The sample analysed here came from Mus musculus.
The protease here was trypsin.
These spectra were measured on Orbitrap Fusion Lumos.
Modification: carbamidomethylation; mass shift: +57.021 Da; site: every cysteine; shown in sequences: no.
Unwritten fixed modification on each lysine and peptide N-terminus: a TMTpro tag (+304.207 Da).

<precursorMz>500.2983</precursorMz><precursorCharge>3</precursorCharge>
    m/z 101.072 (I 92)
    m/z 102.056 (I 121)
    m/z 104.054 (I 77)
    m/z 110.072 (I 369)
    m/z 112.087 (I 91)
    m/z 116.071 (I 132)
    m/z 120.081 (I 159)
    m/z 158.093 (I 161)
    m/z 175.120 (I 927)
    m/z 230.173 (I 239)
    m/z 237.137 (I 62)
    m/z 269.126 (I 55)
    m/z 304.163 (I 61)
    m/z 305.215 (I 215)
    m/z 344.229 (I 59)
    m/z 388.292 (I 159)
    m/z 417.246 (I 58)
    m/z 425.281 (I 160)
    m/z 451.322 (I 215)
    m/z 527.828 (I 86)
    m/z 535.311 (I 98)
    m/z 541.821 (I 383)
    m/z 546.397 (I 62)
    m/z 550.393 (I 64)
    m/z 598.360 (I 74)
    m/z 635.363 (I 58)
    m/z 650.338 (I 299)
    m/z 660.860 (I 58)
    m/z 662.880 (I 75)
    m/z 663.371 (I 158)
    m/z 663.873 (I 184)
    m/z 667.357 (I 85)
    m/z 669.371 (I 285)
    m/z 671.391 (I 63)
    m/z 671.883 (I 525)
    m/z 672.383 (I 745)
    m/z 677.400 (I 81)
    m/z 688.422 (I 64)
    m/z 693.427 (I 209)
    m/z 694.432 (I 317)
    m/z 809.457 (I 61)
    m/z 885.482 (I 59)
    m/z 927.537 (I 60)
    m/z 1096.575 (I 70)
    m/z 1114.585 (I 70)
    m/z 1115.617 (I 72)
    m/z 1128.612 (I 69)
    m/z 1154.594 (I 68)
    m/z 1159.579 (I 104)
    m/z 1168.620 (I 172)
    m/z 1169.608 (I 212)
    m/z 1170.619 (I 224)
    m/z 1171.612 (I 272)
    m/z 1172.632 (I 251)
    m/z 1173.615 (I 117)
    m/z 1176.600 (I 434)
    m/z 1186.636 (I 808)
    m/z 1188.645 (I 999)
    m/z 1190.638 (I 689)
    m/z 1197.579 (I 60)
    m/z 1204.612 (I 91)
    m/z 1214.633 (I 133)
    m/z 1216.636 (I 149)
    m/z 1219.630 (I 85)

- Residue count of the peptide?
  7 residues.

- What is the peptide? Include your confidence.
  {"TEDKIER": "very high, 99%"}

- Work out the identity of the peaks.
  E immonium 102.056
R-NH3 immonium 112.087
y1-NH3 158.093
y1 175.120
y2 304.163
intact tag 305.215
y3 417.246
y4^2 425.281
b2 535.311
b4^2 541.821
b5^2 598.360
b3 650.338
b6^2 662.880

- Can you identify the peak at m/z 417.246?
  The peak at m/z 417.246 belongs to y3, i.e. the last 3 residues (IER), charge 1+.